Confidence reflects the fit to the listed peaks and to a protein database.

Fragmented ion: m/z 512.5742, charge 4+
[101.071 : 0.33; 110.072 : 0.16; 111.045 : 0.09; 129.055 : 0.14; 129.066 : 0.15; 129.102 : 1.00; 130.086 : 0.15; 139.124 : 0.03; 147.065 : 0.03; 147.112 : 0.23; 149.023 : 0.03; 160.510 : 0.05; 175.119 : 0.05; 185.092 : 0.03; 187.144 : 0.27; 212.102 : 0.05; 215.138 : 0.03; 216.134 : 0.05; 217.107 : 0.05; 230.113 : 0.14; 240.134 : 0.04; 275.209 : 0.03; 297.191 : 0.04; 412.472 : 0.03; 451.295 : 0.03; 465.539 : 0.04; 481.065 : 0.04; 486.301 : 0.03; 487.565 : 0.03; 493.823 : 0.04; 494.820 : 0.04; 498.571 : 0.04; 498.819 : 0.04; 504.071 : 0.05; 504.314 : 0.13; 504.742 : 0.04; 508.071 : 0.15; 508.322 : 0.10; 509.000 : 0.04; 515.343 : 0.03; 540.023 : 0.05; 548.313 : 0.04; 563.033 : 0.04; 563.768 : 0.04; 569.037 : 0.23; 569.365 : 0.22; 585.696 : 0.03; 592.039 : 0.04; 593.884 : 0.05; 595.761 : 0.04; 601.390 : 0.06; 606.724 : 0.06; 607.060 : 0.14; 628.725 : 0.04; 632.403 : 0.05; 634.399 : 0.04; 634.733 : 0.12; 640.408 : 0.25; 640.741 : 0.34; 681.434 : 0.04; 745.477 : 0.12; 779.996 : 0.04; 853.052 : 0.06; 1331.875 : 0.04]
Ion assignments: 147.112 (y1), 275.209 (y2), 504.314 (y4), 632.403 (y5), 451.295 (y8++), 515.343 (y9++), 681.434 (y12++), 745.477 (y13++), 540.023 (y14+++), 853.052 (y15++), 569.037 (y15+++), 606.724 (y16+++), 640.408 (y17+++), 129.066 (b2), 230.113 (b3), 634.399 (b18+++), 129.102 (y1-H2O), 130.086 (y1-NH3), 486.301 (y4-H2O), 212.102 (b3-H2O), 101.071 (a2), 508.071 (precursor-H2O++++), 508.322 (precursor-NH3++++), 640.741 (y17+++ iso1)
Candidates:
1. GATISKKGFKKAVVKTQKK: 99%
Elemental formula: C93H167N27O24 | Precursor mass error: -0.0 ppm | Backbone bonds with an ion: 12 of 18 | From protein: Histone H2B type 1-A (H2BC1, Q96A08) | Species: Homo sapiens | Precursor neutral mass: 2046.268 Da | Order taken from the database: G1-A2, G8-K10, A12-V14, T16-Q17

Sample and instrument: Sampled organism(s): Homo sapiens. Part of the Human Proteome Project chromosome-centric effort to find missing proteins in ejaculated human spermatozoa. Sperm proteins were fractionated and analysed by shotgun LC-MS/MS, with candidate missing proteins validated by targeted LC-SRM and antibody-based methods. Sample conditions: material: ejaculated spermatozoa. The proteins had been digested by trypsin. The experiment used HCD for fragmentation.